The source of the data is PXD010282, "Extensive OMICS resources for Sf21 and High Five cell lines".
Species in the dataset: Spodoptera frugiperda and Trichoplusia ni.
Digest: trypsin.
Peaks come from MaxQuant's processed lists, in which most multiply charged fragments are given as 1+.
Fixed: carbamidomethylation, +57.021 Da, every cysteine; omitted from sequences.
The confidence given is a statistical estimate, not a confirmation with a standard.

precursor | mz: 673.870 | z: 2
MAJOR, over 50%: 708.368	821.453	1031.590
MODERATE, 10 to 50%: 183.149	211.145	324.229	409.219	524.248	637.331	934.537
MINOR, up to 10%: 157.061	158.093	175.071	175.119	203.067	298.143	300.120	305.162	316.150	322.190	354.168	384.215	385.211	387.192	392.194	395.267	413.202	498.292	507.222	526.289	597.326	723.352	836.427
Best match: SDLPLIAIDSFR
Probability correct: 0.99
Alternative assignments: none close
Formula: C61H99N15O19; Backbone bonds with an ion: 10 of 11; Measured neutral mass: 1345.725 Da; Termini: one end was not made by the enzyme; Stretches of unproven order: S1-D2
Fragment ions: y1-NH3 at 158.093 | a2 at 175.071 | y1 at 175.119 | LP-CO internal at 183.149 | b2 at 203.067 | LP internal at 211.145 | b3-H2O at 298.143 | y2-NH3 at 305.162 | b3 at 316.150 | y2 at 322.190 | LPL internal at 324.229 | a4 at 385.211 | y3-NH3 at 392.194 | PLIA internal at 395.267 | y3 at 409.219 | b4 at 413.202 | a5 at 498.292 | y4-NH3 at 507.222 | y4 at 524.248 | b5 at 526.289 | y5 at 637.331 | y6 at 708.368 | y7 at 821.453 | y8 at 934.537 | y9 at 1031.590